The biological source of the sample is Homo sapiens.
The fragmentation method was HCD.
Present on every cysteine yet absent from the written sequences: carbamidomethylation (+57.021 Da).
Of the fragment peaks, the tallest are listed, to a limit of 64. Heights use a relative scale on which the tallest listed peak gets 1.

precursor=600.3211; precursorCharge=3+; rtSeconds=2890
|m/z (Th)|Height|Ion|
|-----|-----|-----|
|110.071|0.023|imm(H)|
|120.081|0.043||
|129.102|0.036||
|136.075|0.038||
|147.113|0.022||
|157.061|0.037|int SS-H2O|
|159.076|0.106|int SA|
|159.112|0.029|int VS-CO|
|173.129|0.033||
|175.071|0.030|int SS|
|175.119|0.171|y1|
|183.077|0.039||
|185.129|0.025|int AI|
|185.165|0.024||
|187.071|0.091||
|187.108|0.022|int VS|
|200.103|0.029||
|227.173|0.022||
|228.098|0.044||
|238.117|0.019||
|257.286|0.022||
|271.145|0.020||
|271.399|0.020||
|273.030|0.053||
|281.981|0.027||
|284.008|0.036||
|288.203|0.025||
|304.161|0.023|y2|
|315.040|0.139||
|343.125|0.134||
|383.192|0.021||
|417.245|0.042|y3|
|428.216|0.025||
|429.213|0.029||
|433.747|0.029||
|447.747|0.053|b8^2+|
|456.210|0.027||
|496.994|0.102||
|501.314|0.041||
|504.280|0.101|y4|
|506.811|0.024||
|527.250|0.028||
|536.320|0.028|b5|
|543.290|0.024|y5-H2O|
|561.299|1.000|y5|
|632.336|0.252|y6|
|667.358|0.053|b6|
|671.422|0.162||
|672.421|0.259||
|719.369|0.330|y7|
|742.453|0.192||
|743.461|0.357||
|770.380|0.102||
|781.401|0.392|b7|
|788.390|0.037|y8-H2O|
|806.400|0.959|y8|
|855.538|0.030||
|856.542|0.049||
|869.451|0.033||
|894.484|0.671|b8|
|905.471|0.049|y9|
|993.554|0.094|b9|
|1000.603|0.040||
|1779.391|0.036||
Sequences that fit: {"TAIHLMNIVSSAGSLER": 0.99}
Elemental formula: C76H131N23O25S
Theoretical neutral mass: 1797.9407 Da
Neutral mass: 1797.941 Da
Residues whose order the peaks leave open: T1-L5